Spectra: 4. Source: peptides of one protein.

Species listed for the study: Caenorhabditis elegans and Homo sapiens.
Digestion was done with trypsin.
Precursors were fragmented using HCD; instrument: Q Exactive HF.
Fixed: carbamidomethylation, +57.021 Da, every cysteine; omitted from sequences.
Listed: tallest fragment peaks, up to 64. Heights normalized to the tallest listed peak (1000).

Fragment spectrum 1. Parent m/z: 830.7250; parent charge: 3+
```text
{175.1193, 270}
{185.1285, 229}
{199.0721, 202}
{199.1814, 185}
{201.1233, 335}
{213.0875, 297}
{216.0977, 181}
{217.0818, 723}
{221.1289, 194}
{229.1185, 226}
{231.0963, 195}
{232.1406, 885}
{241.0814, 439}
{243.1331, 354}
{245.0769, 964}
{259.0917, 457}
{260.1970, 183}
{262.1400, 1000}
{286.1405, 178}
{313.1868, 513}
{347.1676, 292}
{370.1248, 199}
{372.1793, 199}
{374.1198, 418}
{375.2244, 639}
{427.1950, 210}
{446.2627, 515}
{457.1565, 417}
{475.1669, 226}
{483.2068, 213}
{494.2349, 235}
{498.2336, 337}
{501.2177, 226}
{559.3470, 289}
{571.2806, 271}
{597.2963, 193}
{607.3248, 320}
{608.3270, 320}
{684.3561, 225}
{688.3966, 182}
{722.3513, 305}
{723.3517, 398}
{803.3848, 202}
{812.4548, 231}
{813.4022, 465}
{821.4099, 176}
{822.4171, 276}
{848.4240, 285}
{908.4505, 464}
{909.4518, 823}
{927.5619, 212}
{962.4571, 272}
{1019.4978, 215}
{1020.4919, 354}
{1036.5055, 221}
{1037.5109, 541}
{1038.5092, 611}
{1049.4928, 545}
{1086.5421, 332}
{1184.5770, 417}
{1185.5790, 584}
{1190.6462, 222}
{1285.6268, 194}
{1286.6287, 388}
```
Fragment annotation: [(262.1400, "y2"), (375.2244, "y3"), (446.2627, "y4"), (559.3470, "y5"), (688.3966, "y6"), (848.4240, "y7"), (962.4571, "y8"), (1049.4928, "y9"), (185.1285, "b2"), (313.1868, "b3"), (684.3561, "b6"), (813.4022, "b7"), (1184.5770, "b10"), (909.4518, "b8-NH3"), (1037.5109, "b9-H2O"), (1038.5092, "b9-NH3"), (372.1793, "LEE internal"), (501.2177, "LEEE internal"), (1185.5790, "b10 isotope")]
Assignment: IAQLEEELEEEQSNCELAIDK
Assignment confidence: confident, 99%
Likely co-fragmented peptide: DEETFQSVDLFDGR (2+, m/z 829.37): y1 175.1193, y2 232.1406, b2 245.0769, y3 347.1676, b3 374.1198, b4 475.1669, y4 494.2349, y5 607.3248, y6 722.3513, y8 908.4505, y9 1036.5055

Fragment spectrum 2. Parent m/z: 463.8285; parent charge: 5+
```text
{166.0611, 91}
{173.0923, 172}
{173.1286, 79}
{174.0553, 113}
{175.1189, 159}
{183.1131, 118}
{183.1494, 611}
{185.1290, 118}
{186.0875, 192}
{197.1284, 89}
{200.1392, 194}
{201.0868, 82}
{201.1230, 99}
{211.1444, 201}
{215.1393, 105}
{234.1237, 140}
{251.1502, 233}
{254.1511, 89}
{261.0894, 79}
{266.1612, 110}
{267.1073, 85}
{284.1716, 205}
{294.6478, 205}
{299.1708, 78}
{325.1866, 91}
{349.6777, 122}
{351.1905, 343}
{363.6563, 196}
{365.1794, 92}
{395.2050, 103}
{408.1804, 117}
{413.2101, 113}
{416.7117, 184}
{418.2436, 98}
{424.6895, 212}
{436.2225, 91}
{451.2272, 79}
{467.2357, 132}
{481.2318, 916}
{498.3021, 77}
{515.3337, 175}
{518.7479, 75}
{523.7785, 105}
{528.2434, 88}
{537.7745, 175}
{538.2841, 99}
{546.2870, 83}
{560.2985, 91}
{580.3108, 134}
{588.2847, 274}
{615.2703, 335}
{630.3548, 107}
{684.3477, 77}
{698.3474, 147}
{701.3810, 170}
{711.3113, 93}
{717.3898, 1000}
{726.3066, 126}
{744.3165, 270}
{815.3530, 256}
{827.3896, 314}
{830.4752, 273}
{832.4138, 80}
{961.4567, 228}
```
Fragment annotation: [(284.1716, "y2"), (413.2101, "y3"), (528.2434, "y4"), (615.2703, "y5"), (744.3165, "y6"), (815.3530, "y7"), (408.1804, "y7++"), (251.1502, "b2"), (451.2272, "b4"), (588.2847, "b5"), (294.6478, "b5++"), (351.1905, "b6++"), (832.4138, "b7"), (416.7117, "b7++"), (961.4567, "b8"), (481.2318, "b8++"), (537.7745, "b9++"), (266.1612, "y2-H2O"), (395.2050, "y3-H2O"), (726.3066, "y6-H2O"), (363.6563, "y6-H2O++"), (560.2985, "a5"), (173.0923, "EA-CO internal"), (185.1290, "LA internal"), (186.0875, "AN internal"), (201.0868, "EA internal"), (261.0894, "ME internal"), (267.1073, "HE internal"), (299.1708, "ANL internal")]
Assignment: IHEAHLMEIQANLAESDEHK
Assignment confidence: confident, 99%

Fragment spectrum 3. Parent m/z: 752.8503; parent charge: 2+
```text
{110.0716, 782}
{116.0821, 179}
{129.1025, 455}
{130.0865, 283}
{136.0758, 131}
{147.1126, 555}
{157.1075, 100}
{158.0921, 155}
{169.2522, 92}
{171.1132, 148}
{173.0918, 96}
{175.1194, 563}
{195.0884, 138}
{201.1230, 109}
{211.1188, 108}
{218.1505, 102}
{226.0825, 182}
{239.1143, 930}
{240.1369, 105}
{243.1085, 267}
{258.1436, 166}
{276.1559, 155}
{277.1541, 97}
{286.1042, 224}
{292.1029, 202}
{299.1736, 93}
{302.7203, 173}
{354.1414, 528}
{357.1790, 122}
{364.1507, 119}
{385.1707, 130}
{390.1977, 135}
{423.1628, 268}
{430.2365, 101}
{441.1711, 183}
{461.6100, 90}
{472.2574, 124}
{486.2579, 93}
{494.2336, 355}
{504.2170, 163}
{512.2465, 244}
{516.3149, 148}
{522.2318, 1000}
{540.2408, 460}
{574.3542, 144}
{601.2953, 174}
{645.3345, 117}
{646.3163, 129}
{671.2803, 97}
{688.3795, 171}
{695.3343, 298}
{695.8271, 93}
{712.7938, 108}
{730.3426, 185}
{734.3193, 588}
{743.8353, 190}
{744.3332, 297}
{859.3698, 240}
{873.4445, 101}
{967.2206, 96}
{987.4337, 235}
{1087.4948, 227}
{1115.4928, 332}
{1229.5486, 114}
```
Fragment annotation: [(147.1126, "y1"), (276.1559, "y2"), (390.1977, "y3"), (646.3163, "y5"), (695.3343, "y11++"), (472.2574, "b4"), (601.2953, "b5"), (730.3426, "b6"), (859.3698, "b7"), (987.4337, "b8"), (1115.4928, "b9"), (1229.5486, "b10"), (129.1025, "y1-H2O"), (130.0865, "y1-NH3"), (258.1436, "y2-H2O"), (671.2803, "b11-NH3++"), (743.8353, "precursor-H2O++"), (744.3332, "precursor-NH3++")]
Assignment: DRLSEEEQQNEK
Assignment confidence: confident, 99%

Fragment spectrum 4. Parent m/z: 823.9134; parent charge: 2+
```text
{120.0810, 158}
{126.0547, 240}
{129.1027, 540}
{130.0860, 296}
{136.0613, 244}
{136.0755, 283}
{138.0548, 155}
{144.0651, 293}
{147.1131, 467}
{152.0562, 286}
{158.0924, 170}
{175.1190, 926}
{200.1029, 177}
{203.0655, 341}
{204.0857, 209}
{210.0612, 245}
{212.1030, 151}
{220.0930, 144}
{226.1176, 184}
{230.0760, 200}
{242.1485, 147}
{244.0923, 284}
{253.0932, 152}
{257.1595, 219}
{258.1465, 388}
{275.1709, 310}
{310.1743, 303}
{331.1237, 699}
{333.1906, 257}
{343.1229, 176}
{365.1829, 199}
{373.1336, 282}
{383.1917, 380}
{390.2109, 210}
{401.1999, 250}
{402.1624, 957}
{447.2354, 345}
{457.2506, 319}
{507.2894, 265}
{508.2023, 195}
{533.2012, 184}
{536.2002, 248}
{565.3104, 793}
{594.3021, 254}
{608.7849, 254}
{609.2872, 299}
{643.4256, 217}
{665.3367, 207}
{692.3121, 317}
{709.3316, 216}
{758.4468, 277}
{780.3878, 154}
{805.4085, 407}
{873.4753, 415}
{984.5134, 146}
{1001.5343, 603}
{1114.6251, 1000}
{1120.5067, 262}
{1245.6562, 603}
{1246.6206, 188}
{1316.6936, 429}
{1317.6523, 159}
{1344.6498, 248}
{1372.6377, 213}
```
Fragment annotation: [(147.1131, "y1"), (275.1709, "y2"), (643.4256, "y5"), (758.4468, "y6"), (873.4753, "y7"), (1001.5343, "y8"), (1114.6251, "y9"), (1245.6562, "y10"), (1316.6936, "y11"), (780.3878, "y13++"), (203.0655, "b2"), (331.1237, "b3"), (402.1624, "b4"), (533.2012, "b5"), (1372.6377, "b12"), (129.1027, "y1-H2O"), (130.0860, "y1-NH3"), (257.1595, "y2-H2O"), (258.1465, "y2-NH3"), (984.5134, "y8-NH3"), (1344.6498, "a12")]
Assignment: SDQAMLQDDRVIQK
Assignment confidence: confident, 99%

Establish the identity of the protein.
Myosin-11 (nmy-1, Q20641, Caenorhabditis elegans).